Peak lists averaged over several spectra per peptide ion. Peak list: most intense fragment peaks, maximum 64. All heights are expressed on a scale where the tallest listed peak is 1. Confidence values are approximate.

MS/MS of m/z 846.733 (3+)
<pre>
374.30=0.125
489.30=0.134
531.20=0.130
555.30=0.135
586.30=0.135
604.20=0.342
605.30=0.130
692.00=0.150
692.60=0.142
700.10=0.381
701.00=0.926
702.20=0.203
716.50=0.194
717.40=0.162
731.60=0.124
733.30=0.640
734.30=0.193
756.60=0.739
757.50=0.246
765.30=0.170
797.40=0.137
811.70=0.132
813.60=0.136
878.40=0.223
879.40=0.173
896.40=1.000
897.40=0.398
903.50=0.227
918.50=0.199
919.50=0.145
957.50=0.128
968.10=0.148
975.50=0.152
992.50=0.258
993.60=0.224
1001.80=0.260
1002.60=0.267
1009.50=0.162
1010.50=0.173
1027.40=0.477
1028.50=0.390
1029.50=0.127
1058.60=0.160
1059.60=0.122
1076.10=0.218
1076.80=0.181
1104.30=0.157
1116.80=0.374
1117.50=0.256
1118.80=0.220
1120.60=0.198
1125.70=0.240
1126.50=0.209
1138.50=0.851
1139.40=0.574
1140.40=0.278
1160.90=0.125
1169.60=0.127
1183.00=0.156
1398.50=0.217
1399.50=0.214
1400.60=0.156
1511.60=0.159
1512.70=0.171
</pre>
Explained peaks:
- 489.30: y4
- 555.30: b5
- 604.20: y5
- 605.30: y5+i
- 700.10: b12^2
- 701.00: y11^2
- 733.30: y6
- 734.30: y6+i
- 756.60: b13^2
- 878.40: y7-H2O
- 896.40: y7
- 897.40: y7+i
- 903.50: b15^2
- 918.50: b8
- 919.50: b8+i
- 957.50: b9-H2O
- 968.10: b16^2
- 975.50: b9
- 992.50: y16^2
- 1027.40: y8
- 1028.50: y8+i
- 1076.10: b18^2
- 1116.80: b19-H2O^2
- 1125.70: b19^2
- 1138.50: b10
- 1139.40: b10+i
- 1183.00: b20^2
- 1398.50: b12
- 1399.50: b12+i
- 1511.60: b13
- 1512.70: b13+i
Putative IDs:
  LAEIQFESGYPYIMYEDTVNR [high]
Formula: C115H168N26O37S | Calculated monoisotopic mass: 2537.1784 Da | Explained intensity: 65% | Cleavages seen: 13 of 20 | Protein: Ribonucleoside-diphosphate reductase 2 subunit alpha (nrdE, P39452) | Residues: 354-374 | Order not shown by the fragments: L1-Q5, F6-S8, P11-Y12

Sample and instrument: The material is from Escherichia coli. Fragment ions were generated by CID. Low-resolution MS/MS; allow 0.5 m/z on fragment masses.